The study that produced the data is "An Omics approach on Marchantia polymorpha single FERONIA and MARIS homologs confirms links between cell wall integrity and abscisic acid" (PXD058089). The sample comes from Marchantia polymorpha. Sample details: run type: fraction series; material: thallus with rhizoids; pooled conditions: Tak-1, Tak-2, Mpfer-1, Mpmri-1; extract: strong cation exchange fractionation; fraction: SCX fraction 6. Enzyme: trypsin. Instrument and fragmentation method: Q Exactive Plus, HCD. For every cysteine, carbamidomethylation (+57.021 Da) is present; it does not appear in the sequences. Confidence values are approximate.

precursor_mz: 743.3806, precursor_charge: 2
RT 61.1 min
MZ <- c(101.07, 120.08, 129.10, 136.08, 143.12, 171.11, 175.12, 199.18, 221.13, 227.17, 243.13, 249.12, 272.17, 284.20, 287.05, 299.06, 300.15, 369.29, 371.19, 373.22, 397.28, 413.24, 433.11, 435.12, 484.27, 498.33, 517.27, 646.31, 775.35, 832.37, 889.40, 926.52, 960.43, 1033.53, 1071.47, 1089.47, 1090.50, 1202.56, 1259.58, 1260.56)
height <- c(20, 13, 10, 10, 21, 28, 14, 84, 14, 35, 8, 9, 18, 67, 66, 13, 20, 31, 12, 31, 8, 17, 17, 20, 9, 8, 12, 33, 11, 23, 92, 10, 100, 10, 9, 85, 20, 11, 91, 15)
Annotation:
| m/z | ion |
|---|---|
| 143.12 | internal-IG-CO |
| 171.11 | internal-IG |
| 175.12 | y1 |
| 199.18 | a2 |
| 227.17 | b2 |
| 243.13 | internal-LE |
| 272.17 | y2 |
| 284.20 | b3 |
| 300.15 | internal-GLE |
| 369.29 | a4 |
| 371.19 | internal-GLEA |
| 373.22 | y3 |
| 397.28 | b4 |
| 413.24 | internal-IGLE |
| 646.31 | y6 |
| 775.35 | y7 |
| 832.37 | y8 |
| 889.40 | y9 |
| 960.43 | y10 |
| 1071.47 | y11-H2O |
| 1089.47 | y11 |
| 1202.56 | y12 |
| 1259.58 | y13 |
Peptide candidates:
1) LIGLEAGGEGTDTPR [almost certain]
Modified residues: none | Chemical formula: C62H104N18O24 | Precursor mass error: -0.3 ppm | Share of listed intensity explained: 75% | Residues the ladder does not order: G10-D12